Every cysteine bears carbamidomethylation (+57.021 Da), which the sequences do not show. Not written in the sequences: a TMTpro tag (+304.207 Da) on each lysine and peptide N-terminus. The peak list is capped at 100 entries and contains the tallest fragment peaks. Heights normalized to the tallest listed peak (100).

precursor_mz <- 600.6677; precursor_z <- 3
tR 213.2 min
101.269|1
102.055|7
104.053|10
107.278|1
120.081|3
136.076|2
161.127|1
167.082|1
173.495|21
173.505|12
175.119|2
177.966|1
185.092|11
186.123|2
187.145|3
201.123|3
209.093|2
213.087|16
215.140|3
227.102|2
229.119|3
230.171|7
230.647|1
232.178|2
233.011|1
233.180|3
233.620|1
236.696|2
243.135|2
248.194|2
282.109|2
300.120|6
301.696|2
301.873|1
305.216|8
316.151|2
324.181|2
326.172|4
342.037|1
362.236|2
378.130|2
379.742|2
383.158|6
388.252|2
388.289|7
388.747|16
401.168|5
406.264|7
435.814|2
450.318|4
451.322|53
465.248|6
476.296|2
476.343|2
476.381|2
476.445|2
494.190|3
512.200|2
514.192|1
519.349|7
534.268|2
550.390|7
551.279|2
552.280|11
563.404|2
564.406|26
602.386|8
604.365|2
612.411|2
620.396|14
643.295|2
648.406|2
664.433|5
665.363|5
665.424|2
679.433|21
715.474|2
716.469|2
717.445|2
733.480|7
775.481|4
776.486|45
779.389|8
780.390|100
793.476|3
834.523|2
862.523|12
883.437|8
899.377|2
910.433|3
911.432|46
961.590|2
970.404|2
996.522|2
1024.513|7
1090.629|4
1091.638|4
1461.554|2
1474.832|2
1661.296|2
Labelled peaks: 451.322 y1 | 564.406 y2 | 679.433 y3 | 776.486 y4 | 388.747 y4²⁺ | 465.248 b1 | 552.280 b2 | 665.363 b3 | 780.390 b4 | 911.432 b5 | 1024.513 b6 | 379.742 y4-H2O²⁺ | 534.268 b2-H2O | 883.437 a5 | 996.522 a6 | 185.092 int PD-CO | 201.123 int SL | 213.087 int PD | 229.119 int LD | 316.151 int SLD | 326.172 int IPD | 104.053 M immonium | 305.216 whole tag
Interpretation: CSLDMIPDLK
Estimated probability: 0.99
Lower-ranked matches: none in contention
Modified residues: only the fixed ones; Calculated monoisotopic mass: 1798.9818 Da; Error: -0.3 ppm; Bonds covered: 9 of 9; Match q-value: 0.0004; Species: Mus musculus; Neutral mass: 1798.981 Da
Likely co-fragmented peptide: TITLEVEPSDTIENVK (4+), giving 519.349 b2 | 550.390 y2 | 620.396 b3 | 664.433 y3 | 733.480 b4 | 793.476 y4 | 862.523 b5 | 961.590 b6 | 1090.629 b7

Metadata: The sample under study is from Mus musculus. Proteolysis: trypsin. MS2 spectra: HCD, acquired on Orbitrap Fusion.